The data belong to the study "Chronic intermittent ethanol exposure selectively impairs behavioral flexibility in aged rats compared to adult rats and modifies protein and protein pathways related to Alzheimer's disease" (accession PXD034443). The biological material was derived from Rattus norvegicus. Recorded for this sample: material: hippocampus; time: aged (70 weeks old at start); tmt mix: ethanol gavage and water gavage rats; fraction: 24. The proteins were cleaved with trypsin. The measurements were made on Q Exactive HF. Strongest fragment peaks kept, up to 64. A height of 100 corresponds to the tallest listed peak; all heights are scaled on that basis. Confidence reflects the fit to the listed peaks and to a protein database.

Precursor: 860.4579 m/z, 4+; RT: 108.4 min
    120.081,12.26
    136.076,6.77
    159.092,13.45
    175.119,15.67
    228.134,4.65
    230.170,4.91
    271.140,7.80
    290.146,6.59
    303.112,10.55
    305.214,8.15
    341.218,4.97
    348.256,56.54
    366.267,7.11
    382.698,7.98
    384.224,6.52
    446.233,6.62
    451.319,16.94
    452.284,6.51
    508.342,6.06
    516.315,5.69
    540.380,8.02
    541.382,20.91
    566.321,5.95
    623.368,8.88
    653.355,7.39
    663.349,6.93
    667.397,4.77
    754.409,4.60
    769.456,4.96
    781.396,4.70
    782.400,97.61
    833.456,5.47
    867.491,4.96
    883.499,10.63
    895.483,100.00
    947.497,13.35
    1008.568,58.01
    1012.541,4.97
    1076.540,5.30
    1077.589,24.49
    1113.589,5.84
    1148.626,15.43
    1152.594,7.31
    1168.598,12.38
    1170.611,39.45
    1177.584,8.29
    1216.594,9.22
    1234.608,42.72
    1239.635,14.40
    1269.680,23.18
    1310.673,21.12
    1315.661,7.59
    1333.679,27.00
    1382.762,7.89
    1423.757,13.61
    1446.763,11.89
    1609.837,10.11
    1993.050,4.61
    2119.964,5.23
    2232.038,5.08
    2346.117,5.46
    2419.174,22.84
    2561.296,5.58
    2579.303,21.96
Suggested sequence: [TMTpro]-FNSEILC[Carbamidomethyl]AALWGVNLLVGTENGLM[Oxidation]LLDR (0.99)
Chemical formula: C147[13C]7H249N37[15N]2O45S2
Theoretical neutral mass: 3437.8012 Da
Matched intensity: 72%
Cleavages seen: 22 of 27
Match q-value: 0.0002
Measured neutral mass: 3437.802 Da
Peak assignments: 120.081: F immonium, 159.092: W immonium, 175.119: y1, 228.134: internal-NL, 271.140: internal-GVN, 290.146: y2, 303.112: internal-C[Carbamidomethyl]AA, 305.214: intact tag, 341.218: internal-NLL, 384.224: internal-GVNL, 452.284: b1, 516.315: y4, 566.321: b2, 653.355: b3, 663.349: y5, 754.409: a4, 769.456: y7-CH4SO, 782.400: b4, 833.456: y7, 867.491: a5, 883.499: y8-CH4SO, 895.483: b5, 947.497: y8, 1008.568: b6, 1012.541: y9-CH4SO, 1076.540: y9, 1113.589: y10-CH4SO, 1168.598: b7, 1170.611: y11-CH4SO, 1177.584: y10, 1216.594: y11-H2O, 1234.608: y11, 1239.635: b8, 1269.680: y12-CH4SO, 1310.673: b9, 1315.661: y12-H2O, 1333.679: y12, 1382.762: y13-CH4SO, 1423.757: b10, 1446.763: y13, 1609.837: b11, 1993.050: b15